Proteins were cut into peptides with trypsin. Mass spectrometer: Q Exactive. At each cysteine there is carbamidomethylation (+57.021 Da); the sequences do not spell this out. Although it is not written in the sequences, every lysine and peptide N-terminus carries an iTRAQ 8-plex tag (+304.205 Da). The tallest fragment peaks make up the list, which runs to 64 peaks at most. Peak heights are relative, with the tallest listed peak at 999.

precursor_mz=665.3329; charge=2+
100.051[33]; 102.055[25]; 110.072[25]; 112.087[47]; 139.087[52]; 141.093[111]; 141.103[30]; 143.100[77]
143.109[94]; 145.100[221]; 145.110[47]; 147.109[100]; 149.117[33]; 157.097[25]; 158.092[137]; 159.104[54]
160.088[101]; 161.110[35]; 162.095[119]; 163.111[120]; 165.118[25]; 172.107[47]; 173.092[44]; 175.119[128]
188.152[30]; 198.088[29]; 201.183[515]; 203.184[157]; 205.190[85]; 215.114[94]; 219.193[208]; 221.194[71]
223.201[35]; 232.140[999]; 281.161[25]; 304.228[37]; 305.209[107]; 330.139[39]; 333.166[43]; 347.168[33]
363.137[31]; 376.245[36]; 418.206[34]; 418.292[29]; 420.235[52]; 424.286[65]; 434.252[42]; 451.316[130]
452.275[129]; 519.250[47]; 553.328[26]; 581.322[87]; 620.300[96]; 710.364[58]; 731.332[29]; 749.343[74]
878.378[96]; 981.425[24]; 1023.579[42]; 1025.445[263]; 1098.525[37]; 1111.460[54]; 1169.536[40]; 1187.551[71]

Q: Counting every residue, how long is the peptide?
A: 9 residues.

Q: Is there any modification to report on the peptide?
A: No, nothing to report.

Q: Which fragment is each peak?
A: 175.119 [y1] | 232.140 [y2] | 347.168 [y3] | 418.206 [y4] | 519.250 [y5] | 620.300 [y6] | 749.343 [y7] | 878.378 [y8] | 452.275 [b1] | 581.322 [b2] | 710.364 [b3] | 1098.525 [b7] | 158.092 [y1-NH3] | 215.114 [y2-NH3] | 330.139 [y3-NH3] | 731.332 [y7-H2O] | 424.286 [a1] | 553.328 [a2] | 102.055 [imm(E)] | 112.087 [imm(R-NH3)]

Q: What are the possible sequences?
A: FEETTADGR
Match confidence: 0.99

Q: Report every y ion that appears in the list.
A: y1, y2, y3, y4, y5, y6, y7 and y8.

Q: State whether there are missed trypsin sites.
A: Count: 0.

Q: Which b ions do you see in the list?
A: b1, b2, b3 and b7.

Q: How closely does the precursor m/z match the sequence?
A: A theoretical m/z of 665.3330 puts the error at -0.2 ppm.